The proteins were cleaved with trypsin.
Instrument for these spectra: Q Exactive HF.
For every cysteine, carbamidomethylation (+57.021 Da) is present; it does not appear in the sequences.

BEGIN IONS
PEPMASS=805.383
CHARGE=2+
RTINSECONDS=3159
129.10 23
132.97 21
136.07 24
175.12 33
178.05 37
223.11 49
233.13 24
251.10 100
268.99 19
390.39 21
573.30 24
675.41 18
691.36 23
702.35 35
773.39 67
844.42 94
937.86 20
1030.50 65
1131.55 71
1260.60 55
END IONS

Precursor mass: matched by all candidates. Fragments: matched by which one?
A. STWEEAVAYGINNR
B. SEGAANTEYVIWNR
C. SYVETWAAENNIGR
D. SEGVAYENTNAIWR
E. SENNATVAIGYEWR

C, that is, SYVETWAAENNIGR.

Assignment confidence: 99%
Peak annotations:
ion	m/z
immonium Y	136.07
y1	175.12
a2	223.11
b2	251.10
y5	573.30
y6	702.35
y7	773.39
y8	844.42
y9	1030.50
y10	1131.55
y11	1260.60